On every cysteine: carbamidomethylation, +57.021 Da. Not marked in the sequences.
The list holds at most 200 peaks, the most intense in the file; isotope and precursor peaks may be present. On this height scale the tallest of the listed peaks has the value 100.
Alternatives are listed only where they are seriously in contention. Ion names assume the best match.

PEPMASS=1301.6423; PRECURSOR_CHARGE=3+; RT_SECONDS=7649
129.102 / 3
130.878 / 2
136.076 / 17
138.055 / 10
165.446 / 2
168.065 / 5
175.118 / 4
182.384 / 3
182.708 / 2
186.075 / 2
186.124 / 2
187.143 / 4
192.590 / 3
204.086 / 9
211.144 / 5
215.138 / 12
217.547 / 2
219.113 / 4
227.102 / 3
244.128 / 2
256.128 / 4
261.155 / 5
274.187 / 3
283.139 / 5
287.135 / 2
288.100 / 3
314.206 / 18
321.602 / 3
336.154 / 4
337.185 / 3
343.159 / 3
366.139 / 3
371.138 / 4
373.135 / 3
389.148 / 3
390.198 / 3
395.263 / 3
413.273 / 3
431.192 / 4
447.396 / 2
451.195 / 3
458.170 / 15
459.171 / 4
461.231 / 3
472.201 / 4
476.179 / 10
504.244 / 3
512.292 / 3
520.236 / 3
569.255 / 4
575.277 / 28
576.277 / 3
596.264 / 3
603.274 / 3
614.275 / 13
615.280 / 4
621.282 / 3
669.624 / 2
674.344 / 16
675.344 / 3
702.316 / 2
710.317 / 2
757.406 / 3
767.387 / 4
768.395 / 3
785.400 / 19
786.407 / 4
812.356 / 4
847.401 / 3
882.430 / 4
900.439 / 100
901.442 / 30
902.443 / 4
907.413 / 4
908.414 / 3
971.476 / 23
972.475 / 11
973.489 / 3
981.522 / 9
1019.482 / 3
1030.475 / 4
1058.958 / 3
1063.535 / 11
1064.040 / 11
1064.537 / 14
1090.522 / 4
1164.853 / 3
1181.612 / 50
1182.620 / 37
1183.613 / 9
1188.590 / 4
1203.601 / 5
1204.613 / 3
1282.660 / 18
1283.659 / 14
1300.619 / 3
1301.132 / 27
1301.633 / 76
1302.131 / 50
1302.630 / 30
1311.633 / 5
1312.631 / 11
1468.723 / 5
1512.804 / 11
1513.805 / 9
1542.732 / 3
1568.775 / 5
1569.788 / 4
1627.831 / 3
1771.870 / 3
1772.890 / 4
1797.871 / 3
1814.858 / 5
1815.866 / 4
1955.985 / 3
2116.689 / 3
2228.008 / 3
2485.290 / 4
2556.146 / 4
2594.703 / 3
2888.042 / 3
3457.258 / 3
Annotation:
y1-H2O	129.102
immonium Y	136.076
a2	187.143
int. PL	211.144
b2	215.138
int. EP	227.102
y2-NH3	244.128
int. PAS	256.128
y2	261.155
int. TGQ	287.135
b3	314.206
int. SFT	336.154
int. VQD	343.159
int. QDE	373.135
y3	390.198
b4-H2O	395.263
b4	413.273
y4	461.231
int. VQDE	472.201
int. PASFT	504.244
int. PYSTA	520.236
y6	575.277
y6 iso1	576.277
int. PYSTAT	621.282
y7	674.344
y7 iso1	675.344
a7	757.406
b7-H2O	767.387
b7-H2O iso1	768.395
b7	785.400
b7 iso1	786.407
y9-H2O	882.430
y9	900.439
y9 iso1	901.442
y9 iso2	902.443
y10	971.476
y10 iso1	972.475
b9	981.522
y12	1181.612
y12 iso1	1182.620
y13	1282.660
y13 iso1	1283.659
b13	1311.633
b13 iso1	1312.631
y16	1568.775
y16 iso1	1569.788
b18	1814.858
b18 iso1	1815.866
First choice: TLVVQDEPVGGDTPASFTPYSTATGQTPLAPEVGGAENK as its M+1 isotope
Certainty: highly likely
Elemental formula: C170H265N43O62
Share of listed intensity explained: 52%
Cleavages seen: 17 of 38
From protein: Lysine-specific demethylase 3B (KDM3B, Q7LBC6)
Protein's organism: Homo sapiens
Measured neutral mass: 3901.905 Da (M+1 peak)
Stretches of unproven order: T1-L2, Q5-E7, P8-V9, G10-T13, P14-T18, P19-A23, T24-Q26, P28-L29, P31-E32, N38-K39

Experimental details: This one is from Homo sapiens. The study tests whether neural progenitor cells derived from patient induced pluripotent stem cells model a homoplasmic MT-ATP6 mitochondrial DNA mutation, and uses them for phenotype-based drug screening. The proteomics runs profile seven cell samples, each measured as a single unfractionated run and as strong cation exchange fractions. The sample: method: strong cation exchange fractionation; extract: strong cation exchange peptide fraction; fraction: SCX fraction 3. Digest: trypsin. Peptides were fragmented with HCD.